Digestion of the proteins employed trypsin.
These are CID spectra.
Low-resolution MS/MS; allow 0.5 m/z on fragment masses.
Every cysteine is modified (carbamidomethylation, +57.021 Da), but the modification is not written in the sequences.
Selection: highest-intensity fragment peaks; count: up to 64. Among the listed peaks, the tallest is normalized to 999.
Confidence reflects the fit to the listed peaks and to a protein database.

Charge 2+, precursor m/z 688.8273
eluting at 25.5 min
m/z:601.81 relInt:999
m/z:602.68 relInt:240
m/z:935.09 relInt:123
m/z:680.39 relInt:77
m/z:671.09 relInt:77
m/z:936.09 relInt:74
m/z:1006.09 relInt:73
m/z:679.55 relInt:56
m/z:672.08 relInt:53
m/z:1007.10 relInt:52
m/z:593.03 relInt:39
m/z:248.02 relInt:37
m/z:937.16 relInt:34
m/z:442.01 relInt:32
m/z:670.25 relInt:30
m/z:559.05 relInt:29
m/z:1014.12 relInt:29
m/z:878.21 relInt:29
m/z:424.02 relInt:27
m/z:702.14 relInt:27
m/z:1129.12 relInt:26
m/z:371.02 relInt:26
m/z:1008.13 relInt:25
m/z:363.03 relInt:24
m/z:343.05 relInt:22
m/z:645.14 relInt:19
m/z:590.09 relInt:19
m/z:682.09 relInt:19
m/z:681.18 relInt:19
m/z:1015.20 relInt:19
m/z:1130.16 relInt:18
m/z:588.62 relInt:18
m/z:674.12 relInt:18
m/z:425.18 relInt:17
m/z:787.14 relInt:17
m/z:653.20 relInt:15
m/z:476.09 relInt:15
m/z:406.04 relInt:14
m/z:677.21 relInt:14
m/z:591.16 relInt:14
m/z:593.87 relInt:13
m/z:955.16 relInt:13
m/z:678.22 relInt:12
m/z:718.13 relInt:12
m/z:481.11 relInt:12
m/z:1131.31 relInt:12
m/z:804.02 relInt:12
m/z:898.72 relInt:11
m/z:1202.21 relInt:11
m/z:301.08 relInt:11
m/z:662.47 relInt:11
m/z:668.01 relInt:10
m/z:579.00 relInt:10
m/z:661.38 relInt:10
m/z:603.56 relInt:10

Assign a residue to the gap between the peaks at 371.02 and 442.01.
Gap of 70.99 observed, consistent with residue mass 71.04 for alanine (A).

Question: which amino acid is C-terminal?
Residue: lysine (K).

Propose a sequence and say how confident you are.
1. SSPVAGCQNLDTK (99%)

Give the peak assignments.
248.02 [y2]; 343.05 [a4]; 363.03 [y3]; 371.02 [b4]; 424.02 [b5-H2O]; 442.01 [b5]; 601.81 [y11++]; 679.55 [precursor-H2O++]; 878.21 [y7]; 935.09 [y8]; 936.09 [y8 13C]; 1006.09 [y9]; 1007.10 [y9 13C]; 1014.12 [b10]; 1015.20 [b10 13C]; 1129.12 [b11]; 1130.16 [b11 13C]

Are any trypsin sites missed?
There are none.